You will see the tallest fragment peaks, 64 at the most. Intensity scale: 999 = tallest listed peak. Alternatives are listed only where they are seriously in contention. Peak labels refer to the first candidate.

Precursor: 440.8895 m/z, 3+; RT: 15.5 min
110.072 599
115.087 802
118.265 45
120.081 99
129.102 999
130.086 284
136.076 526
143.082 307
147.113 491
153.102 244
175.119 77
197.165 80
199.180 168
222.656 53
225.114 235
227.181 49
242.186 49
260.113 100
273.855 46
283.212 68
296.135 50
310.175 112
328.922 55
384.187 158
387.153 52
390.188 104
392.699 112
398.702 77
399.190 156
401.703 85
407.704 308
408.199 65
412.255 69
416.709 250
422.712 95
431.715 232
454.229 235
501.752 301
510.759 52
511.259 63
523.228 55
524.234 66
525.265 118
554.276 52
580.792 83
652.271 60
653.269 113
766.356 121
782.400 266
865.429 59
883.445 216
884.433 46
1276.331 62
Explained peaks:
- 129.102: y1-18
- 115.087: a2
- 110.072: imm. H
- 136.076: imm. Y
- 147.113: y1
- 143.082: b2
- 501.752: y10-18(2+)
- 130.086: y1-17
- 782.400: y8
- 454.229: y4
- 883.445: y9
- 525.265: y5
- 310.175: y2
- 580.792: y12-18(2+)
- 398.702: b9(2+)
- 511.259: y10(2+) M+1
- 865.429: y9-18
- 554.276: y11(2+)
- 510.759: y10(2+)
- 296.135: internal-ASH
Best hit: AAASHTGSLAGSYK
Confidence: 99%
Other contenders: none
Modifications: none | Elemental formula: C56H89N17O20 | Precursor mass error: -0.2 ppm | Matched intensity: 61% | Cleavages seen: 9 of 13 | Order not shown by the fragments: G7-L9, G11-S12

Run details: Organism of origin: Pyrococcus furiosus. Structure-function study of archaeal RNA polymerase and Spt4/5 in Pyrococcus furiosus. Affinity purification-mass spectrometry compared His-tagged RNA polymerase (rpoD-tagged strain) pulldowns with a His-tag-only control strain to identify interacting proteins, four replicates each. Sample conditions: material: His-tag affinity eluate from cell lysate; genotype: His-tagged rpoD (RNA polymerase subunit D); treatment: pulldown bait: His-tagged RNA polymerase; time: 12 hours growth; medium: half-strength SME with yeast extract, peptone, pyruvate; setting: 95 °C, anaerobic. Proteins were subjected to digestion with trypsin. Spectrometer: Q Exactive HF.